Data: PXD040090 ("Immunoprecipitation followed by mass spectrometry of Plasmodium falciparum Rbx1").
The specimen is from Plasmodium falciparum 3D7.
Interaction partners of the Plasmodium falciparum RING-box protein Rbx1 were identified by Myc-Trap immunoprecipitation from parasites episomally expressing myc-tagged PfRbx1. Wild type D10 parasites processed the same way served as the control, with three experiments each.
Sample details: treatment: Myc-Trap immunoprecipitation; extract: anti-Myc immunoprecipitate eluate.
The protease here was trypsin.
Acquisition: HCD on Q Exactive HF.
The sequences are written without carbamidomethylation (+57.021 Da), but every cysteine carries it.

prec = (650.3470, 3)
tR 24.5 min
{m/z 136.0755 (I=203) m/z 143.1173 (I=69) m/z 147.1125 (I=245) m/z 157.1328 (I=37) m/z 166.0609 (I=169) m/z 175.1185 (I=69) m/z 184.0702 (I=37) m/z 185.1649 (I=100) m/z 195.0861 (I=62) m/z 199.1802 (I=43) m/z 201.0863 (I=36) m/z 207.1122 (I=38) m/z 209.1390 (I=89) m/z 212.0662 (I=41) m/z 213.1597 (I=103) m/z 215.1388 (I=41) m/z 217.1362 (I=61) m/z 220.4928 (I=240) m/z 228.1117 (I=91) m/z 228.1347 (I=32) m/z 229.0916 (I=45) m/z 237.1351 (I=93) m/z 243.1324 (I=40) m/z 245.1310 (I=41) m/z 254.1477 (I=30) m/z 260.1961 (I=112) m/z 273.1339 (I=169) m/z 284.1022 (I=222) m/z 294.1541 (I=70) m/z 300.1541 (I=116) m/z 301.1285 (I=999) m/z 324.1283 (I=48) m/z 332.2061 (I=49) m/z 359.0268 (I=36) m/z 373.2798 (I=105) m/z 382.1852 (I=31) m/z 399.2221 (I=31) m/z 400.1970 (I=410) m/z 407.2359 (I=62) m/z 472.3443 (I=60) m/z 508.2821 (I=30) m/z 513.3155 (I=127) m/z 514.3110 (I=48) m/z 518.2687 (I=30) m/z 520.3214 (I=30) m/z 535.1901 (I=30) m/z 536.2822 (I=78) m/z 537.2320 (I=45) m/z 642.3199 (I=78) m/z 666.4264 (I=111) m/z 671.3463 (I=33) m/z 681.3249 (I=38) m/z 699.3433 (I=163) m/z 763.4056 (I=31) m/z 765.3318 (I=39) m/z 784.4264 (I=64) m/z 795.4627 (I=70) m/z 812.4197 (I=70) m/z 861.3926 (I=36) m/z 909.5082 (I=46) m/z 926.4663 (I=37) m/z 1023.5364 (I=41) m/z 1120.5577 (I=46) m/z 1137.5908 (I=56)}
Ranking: {"YHVLEGINNNEGHVLIK": "99%"}
PTMs: none; Formula: C87H137N25O26; Theoretical neutral mass: 1948.0167 Da; Cleavages seen: 13 of 16; Protein: Serine/threonine protein kinase VPS15, putative (PF3D7_0823000, Q8IB64); Termini: one end was not made by the enzyme; Order not shown by the fragments: Y1-H2, L4-E5, G12-H13
Peak annotations:
{m/z 136.0755 (I=203) [imm Y] m/z 143.1173 (I=69) [unassigned] m/z 147.1125 (I=245) [y1] m/z 157.1328 (I=37) [unassigned] m/z 166.0609 (I=169) [unassigned] m/z 175.1185 (I=69) [unassigned] m/z 184.0702 (I=37) [unassigned] m/z 185.1649 (I=100) [int VL-CO] m/z 195.0861 (I=62) [int GH] m/z 199.1802 (I=43) [unassigned] m/z 201.0863 (I=36) [unassigned] m/z 207.1122 (I=38) [unassigned] m/z 209.1390 (I=89) [int HV-CO] m/z 212.0662 (I=41) [unassigned] m/z 213.1597 (I=103) [int VL] m/z 215.1388 (I=41) [int LE-CO] m/z 217.1362 (I=61) [unassigned] m/z 220.4928 (I=240) [unassigned] m/z 228.1117 (I=91) [unassigned] m/z 228.1347 (I=32) [int IN] m/z 229.0916 (I=45) [int NN] m/z 237.1351 (I=93) [int HV] m/z 243.1324 (I=40) [int LE] m/z 245.1310 (I=41) [unassigned] m/z 254.1477 (I=30) [unassigned] m/z 260.1961 (I=112) [y2] m/z 273.1339 (I=169) [a2] m/z 284.1022 (I=222) [unassigned] m/z 294.1541 (I=70) [int GHV] m/z 300.1541 (I=116) [int LEG] m/z 301.1285 (I=999) [b2] m/z 324.1283 (I=48) [int EGH] m/z 332.2061 (I=49) [unassigned] m/z 359.0268 (I=36) [unassigned] m/z 373.2798 (I=105) [y3] m/z 382.1852 (I=31) [b3-H2O] m/z 399.2221 (I=31) [int VLEG] m/z 400.1970 (I=410) [b3] m/z 407.2359 (I=62) [int GHVL] m/z 472.3443 (I=60) [y4] m/z 508.2821 (I=30) [unassigned] m/z 513.3155 (I=127) [unassigned] m/z 514.3110 (I=48) [unassigned] m/z 518.2687 (I=30) [unassigned] m/z 520.3214 (I=30) [unassigned] m/z 535.1901 (I=30) [unassigned] m/z 536.2822 (I=78) [unassigned] m/z 537.2320 (I=45) [unassigned] m/z 642.3199 (I=78) [b5] m/z 666.4264 (I=111) [y6] m/z 671.3463 (I=33) [a6] m/z 681.3249 (I=38) [b6-H2O] m/z 699.3433 (I=163) [b6] m/z 763.4056 (I=31) [unassigned] m/z 765.3318 (I=39) [unassigned] m/z 784.4264 (I=64) [a7] m/z 795.4627 (I=70) [y7] m/z 812.4197 (I=70) [b7] m/z 861.3926 (I=36) [unassigned] m/z 909.5082 (I=46) [y8] m/z 926.4663 (I=37) [b8] m/z 1023.5364 (I=41) [y9] m/z 1120.5577 (I=46) [y10-NH3] m/z 1137.5908 (I=56) [y10]}